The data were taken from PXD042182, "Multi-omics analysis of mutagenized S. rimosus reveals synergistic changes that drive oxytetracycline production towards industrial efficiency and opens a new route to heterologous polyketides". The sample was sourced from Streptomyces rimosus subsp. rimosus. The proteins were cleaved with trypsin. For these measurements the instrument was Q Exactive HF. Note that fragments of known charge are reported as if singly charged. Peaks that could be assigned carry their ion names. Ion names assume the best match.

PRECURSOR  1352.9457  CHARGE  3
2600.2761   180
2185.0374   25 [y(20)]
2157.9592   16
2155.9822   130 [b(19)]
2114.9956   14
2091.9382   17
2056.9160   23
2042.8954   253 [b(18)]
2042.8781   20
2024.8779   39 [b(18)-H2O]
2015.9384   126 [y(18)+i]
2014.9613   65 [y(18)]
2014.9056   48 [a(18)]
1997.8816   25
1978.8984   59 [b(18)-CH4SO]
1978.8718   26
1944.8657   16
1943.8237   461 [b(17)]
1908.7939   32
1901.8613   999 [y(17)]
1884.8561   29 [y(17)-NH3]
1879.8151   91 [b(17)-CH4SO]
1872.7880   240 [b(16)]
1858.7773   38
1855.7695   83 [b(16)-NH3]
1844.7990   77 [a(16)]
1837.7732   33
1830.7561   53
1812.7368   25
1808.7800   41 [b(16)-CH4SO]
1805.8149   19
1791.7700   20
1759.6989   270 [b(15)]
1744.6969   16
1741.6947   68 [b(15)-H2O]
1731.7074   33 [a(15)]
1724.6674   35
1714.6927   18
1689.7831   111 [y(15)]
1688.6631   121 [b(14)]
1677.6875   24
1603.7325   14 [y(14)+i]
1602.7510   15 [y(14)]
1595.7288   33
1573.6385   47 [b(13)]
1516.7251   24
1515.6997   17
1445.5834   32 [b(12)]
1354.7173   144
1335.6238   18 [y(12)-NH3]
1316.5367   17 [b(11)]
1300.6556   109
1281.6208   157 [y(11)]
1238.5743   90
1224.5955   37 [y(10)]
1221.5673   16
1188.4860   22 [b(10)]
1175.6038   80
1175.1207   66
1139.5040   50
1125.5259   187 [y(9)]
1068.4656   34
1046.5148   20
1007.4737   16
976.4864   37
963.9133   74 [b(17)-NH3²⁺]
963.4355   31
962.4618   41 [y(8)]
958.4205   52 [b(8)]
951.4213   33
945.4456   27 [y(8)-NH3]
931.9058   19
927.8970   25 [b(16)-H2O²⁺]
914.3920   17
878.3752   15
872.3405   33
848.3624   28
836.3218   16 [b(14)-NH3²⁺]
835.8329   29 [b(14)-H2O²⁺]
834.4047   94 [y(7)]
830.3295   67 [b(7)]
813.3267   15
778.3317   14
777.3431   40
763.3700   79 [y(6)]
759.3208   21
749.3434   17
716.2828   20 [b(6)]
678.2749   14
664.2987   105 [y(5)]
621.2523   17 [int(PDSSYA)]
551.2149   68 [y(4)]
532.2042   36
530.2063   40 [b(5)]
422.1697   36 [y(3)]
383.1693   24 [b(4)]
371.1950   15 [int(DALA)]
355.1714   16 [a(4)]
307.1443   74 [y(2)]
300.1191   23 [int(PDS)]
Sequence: TSGHM[Oxidation]WNKDDQEQDALAVIPDSSYAGVYQAVIEDC[Carbamidomethyl]K
Estimated probability: 0.99
Could also be: none
Calculated mass: 4055.8153 Da
Precursor error: -0.0 ppm
Share of listed intensity explained: 74%
Backbone bonds with an ion: 27 of 35
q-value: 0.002
Protein match: Isocitrate dehydrogenase [NADP] (icd2, A0ABY3ZAJ5)
Protein positions: 357-392
Species: Streptomyces rimosus
Residues the ladder does not order: T1-H4, P20-D21, S23-A25, C35-K36